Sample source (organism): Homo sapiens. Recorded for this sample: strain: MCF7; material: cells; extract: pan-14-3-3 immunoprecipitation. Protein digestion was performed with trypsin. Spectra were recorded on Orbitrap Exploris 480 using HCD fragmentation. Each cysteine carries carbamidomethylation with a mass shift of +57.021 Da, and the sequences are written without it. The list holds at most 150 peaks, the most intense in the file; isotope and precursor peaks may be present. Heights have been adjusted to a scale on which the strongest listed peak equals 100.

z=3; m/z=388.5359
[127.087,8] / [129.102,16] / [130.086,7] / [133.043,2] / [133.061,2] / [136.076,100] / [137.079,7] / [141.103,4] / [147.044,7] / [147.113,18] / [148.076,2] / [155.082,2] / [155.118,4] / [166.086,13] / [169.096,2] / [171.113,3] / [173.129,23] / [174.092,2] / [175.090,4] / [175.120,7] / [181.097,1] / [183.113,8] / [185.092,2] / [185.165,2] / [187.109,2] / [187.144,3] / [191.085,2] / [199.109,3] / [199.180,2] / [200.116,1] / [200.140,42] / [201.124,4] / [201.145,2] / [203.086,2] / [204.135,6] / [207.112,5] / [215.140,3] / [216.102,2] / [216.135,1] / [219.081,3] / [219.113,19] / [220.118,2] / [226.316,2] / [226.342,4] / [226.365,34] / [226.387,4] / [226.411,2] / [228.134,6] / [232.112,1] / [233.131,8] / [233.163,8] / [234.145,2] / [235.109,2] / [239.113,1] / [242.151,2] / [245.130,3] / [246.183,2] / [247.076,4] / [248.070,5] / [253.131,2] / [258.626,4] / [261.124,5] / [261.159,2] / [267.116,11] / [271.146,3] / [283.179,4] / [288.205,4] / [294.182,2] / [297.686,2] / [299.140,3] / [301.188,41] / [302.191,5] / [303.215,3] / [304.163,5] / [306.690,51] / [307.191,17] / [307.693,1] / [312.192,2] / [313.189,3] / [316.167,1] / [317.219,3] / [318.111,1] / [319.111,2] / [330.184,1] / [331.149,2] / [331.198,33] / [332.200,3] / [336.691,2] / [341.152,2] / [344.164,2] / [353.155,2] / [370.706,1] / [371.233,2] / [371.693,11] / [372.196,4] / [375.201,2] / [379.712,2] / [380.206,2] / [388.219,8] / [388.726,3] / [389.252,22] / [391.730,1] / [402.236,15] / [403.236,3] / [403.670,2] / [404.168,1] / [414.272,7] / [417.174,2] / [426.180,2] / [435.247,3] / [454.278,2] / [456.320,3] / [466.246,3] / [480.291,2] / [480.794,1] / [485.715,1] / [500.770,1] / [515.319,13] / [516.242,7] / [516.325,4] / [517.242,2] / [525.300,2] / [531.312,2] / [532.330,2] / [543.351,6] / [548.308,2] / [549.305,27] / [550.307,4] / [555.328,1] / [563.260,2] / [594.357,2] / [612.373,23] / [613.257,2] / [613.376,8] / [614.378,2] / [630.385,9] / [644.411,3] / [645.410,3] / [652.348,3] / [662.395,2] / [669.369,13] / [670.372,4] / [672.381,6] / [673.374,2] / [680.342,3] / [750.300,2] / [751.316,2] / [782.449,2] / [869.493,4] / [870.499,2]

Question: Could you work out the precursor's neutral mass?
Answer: The calculation (m/z − 1.00728) × 3 returns 1162.586 Da.

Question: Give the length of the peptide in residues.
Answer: The peptide is 10 residues long.

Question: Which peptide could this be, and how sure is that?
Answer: YMSINTHLGK
Estimated confidence: secure

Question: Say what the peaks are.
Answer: {"136.076": "immonium Y", "147.113": "y1", "129.102": "y1-H2O", "669.369": "y6", "267.116": "a2", "137.079": "immonium Y M+1", "130.086": "y1-NH3", "204.135": "y2", "670.372": "y6 M+1", "869.493": "y8", "435.247": "y8^2+", "652.348": "y6-NH3", "317.219": "y3", "454.278": "y4", "187.109": "y2-NH3", "353.155": "int. NTH", "782.449": "y7", "870.499": "y8 M+1", "391.730": "y7^2+", "555.328": "y5", "500.770": "y9^2+"}

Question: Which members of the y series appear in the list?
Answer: y1, y2, y3, y4, y5, y6, y7, y8 and y9.

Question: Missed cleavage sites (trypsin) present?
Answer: Missed sites: 0.

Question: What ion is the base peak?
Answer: You are looking at immonium Y at m/z 136.076, which corresponds to the immonium ion of tyrosine.